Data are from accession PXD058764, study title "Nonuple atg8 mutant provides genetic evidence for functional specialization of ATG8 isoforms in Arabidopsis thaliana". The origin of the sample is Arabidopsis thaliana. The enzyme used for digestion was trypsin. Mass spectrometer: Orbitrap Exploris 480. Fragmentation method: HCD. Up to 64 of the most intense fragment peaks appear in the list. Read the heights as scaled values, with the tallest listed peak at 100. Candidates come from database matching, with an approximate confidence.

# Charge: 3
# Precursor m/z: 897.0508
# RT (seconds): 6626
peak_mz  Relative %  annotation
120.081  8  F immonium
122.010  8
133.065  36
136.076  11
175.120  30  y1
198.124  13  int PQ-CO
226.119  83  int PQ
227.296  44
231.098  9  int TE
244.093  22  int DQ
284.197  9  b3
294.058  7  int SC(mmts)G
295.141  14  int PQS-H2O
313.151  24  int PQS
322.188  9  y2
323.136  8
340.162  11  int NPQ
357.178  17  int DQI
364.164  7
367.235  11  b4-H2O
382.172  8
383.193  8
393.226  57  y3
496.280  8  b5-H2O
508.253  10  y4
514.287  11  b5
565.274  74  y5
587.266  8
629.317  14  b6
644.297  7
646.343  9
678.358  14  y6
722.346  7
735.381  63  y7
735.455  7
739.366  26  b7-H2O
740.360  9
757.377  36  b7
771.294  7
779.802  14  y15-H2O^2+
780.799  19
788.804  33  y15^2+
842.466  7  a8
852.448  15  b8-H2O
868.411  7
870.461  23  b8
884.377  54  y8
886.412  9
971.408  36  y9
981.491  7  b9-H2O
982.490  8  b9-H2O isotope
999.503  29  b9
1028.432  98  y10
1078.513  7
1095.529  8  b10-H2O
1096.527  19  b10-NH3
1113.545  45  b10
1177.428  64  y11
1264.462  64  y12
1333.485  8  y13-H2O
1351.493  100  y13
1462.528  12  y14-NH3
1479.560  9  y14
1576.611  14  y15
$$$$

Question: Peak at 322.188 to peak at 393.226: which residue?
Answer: A residue mass of 71.037, that of alanine (A), matches the observed gap of 71.038.

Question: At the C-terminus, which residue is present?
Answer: The residue is arginine (R).

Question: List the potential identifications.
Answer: LGLTEDQIENPQSSC(mmts)GSC(mmts)GLGDAFR (prob. 99%)

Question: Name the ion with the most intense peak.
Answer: At m/z 1351.493 the ion is y13, which denotes the last 13 residues (SSCGSCGLGDAFR), charge 1+.

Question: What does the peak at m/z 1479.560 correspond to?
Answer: At m/z 1479.560 the ion is y14, which denotes the last 14 residues (QSSCGSCGLGDAFR), charge 1+.

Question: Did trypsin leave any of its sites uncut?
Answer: No, none.

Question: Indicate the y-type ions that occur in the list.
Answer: y1, y2, y3, y4, y5, y6, y7, y8, y9, y10, y11, y12, y13, y14 and y15.